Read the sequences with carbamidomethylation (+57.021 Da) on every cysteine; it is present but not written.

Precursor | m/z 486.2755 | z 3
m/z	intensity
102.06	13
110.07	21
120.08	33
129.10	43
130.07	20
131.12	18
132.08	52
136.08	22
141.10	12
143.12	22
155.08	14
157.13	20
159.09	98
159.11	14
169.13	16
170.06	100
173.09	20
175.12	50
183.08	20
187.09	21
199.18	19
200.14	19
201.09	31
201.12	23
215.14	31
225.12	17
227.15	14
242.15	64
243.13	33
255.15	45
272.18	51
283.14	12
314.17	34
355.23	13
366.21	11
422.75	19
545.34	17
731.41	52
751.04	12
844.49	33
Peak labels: 175.12 is y1 | 545.34 is y4 | 731.41 is y6 | 366.21 is y6²⁺ | 844.49 is y7 | 422.75 is y7²⁺ | 272.18 is a2 | 314.17 is internal IEA | 355.23 is internal AIIG | 102.06 is E immonium | 159.09 is W immonium
Best hit: WIEAIIGEKLER
Reliability: highly likely, 85%
Mods: none
Elemental formula: C67H109N17O19
Precursor mass error: -2.7 ppm
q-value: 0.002
Observed mass: 1455.805 Da
Cleavage: one end was not made by the enzyme
Order taken from the database: W1-I5, G7-E8, K9-E11

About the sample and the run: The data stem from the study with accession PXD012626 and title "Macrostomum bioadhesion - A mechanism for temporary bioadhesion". Biological source: Macrostomum lignano. Sample details: strain: DV1. The digest was prepared with trypsin. These are HCD spectra acquired on Q Exactive.